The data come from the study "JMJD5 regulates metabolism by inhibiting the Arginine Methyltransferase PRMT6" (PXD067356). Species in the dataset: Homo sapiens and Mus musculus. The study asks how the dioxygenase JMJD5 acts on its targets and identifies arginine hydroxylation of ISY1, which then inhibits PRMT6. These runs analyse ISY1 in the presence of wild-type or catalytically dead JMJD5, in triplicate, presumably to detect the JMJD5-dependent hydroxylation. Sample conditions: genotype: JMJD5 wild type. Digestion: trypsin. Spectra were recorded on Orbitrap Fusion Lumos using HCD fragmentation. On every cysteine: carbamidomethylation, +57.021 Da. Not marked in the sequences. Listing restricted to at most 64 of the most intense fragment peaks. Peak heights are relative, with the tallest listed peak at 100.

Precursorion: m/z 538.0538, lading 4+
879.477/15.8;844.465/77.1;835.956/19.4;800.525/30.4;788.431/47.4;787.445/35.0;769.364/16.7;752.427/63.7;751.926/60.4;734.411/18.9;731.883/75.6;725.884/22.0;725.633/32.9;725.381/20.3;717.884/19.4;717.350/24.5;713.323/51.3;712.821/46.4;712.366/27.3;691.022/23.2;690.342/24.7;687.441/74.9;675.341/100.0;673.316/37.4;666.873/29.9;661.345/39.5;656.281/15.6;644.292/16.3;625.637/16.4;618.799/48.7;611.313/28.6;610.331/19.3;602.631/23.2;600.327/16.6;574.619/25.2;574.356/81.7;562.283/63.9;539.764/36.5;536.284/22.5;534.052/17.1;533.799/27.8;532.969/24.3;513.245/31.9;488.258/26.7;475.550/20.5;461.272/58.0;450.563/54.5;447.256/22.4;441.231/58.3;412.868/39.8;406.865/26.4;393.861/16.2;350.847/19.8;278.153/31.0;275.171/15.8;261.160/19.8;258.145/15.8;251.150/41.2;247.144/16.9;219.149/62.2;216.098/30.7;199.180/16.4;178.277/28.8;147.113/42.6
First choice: ERCRIEPHTGLLLLSVQK
Probability correct: 99%
Mods: only the fixed ones; Formula: C93H161N29O27S; Calculated mass: 2148.1837 Da; Backbone bonds with an ion: 9 of 17; Observed mass: 2148.186 Da; Stretches of unproven order: E1-H8, S15-V16
Marked peaks:
y_1 147.11
y_2-NH3 258.15
y_2 275.17
b_9 3+ 393.86
b_10 3+ 412.87
b_11 3+ 450.56
y_4 461.27
b_12 3+ 488.26
prec-NH3 4+ 533.80
prec-NH3 4+ M+1 534.05
b_8 2+ 539.76
y_5 574.36
b_10 2+ 618.80
b_11 2+ 675.34
y_6 687.44
b_12 2+ 731.88
b_13 2+ 788.43
y_7 800.53
b_14-H2O 2+ 835.96
b_15-H2O 2+ 879.48